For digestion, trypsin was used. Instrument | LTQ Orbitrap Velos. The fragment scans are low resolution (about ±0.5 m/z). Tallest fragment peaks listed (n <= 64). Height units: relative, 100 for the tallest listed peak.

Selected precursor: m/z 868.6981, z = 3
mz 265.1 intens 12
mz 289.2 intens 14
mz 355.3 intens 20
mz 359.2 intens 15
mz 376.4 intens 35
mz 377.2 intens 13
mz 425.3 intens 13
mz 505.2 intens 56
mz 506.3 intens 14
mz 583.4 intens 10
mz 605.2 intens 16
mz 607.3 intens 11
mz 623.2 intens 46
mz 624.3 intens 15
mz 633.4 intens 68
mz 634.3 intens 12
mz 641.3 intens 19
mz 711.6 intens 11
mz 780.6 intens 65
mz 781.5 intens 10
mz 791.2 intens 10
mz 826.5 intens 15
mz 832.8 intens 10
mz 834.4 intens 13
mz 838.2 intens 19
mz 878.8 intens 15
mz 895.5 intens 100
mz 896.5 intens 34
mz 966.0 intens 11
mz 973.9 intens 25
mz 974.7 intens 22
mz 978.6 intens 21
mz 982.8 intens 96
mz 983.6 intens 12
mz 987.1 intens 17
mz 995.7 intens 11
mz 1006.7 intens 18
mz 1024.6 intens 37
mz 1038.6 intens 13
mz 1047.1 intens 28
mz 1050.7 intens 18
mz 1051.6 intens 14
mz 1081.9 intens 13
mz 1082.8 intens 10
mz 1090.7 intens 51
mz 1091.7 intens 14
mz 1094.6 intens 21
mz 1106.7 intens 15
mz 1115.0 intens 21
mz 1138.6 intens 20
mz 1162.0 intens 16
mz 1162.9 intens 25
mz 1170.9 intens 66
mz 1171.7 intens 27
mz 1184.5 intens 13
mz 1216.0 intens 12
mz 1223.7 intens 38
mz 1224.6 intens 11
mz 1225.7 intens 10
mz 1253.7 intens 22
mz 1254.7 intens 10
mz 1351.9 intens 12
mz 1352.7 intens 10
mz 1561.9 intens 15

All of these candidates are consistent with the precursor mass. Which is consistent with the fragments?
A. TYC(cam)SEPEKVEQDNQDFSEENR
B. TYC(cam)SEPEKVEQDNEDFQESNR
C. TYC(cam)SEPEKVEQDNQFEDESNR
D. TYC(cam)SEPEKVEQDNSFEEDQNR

The answer is B, TYC(cam)SEPEKVEQDNEDFQESNR. Count of matched b and y ions: 19 for A, 23 for B, 21 for C and 17 for D.

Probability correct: 0.99
Peaks accounted for: 289.2: y2 +NR, 376.4: y3 +S, 633.4: y5 +QE, 780.6: y6 +F, 895.5: y7 +D, 1024.6: y8 +E, 1138.6: y9 +N, 1253.7: y10 +D, 623.2: y15+++, 982.8: y16++ +P, 1047.1: y17++ +E, 1090.7: y18++ +S, 1170.9: y19++ +C(cam), 425.3: b3 +TYC(cam), 641.3: b5 +SE, 995.7: b8 +PEK, 1094.6: b9 +V, 1223.7: b10 +E, 791.2: b13++ +QDN, 1050.7: b17++, 1115.0: b18++ +E, 377.2: y3 isotope, 634.3: y5 isotope, 781.5: y6 isotope, 896.5: y7 isotope, 1224.6: b10 isotope, 1254.7: y10 isotope